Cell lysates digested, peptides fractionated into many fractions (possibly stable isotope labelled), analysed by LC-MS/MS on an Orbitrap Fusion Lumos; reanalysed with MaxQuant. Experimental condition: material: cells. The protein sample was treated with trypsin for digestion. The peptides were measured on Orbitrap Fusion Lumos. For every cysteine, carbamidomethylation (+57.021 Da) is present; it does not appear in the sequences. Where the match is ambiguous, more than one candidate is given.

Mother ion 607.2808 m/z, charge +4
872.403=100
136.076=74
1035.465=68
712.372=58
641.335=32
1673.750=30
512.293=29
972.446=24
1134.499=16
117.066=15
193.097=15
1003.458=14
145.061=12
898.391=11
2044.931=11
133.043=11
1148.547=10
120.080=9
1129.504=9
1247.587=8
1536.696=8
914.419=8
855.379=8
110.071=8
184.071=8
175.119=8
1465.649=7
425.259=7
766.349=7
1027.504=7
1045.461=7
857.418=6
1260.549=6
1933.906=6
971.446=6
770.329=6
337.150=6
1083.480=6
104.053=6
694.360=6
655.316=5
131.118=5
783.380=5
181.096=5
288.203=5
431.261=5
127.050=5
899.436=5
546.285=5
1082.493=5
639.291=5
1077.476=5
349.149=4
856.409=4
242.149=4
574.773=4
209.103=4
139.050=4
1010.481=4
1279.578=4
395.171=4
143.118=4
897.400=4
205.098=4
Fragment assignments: 175.119 (y1 +R); 288.203 (y2 +I); 425.259 (y3 +H); 512.293 (y4 +S); 641.335 (y5 +E); 712.372 (y6 +A); 872.403 (y7 +C); 1035.465 (y8 +Y); 1148.547 (y9 +L); 574.773 (y9^2); 1279.578 (y10 +M); 1465.649 (y12 +AD); 1536.696 (y13 +A); 1673.750 (y14 +H); 1933.906 (y16 +FI); 145.061 (b2 +GS); 694.360 (y6-H2O); 855.379 (y7-NH3); 2044.931 (y17-NH3); 127.050 (b2-H2O); 184.071 (b3-H2O); 1129.504 (b11-H2O); 1260.549 (b12-H2O); 117.066 (a2); 209.103 (int(HA)); 349.149 (int(GYQ)); 104.053 (immonium M); 110.071 (immonium H); 120.080 (immonium F); 133.043 (immonium C(cam)); 136.076 (immonium Y)
ID: GSGYQFIHAADMLYCAESHIR, near certain, 99%
Modified residues: only the fixed ones
Molecular formula: C106H156N30O32S2
Calculated monoisotopic mass: 2425.0943 Da
Precursor error: -0.1 ppm
Intensity explained: 72%
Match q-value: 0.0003
Order not shown by the fragments: G1-S2, G3-Q5, F6-I7, A10-D11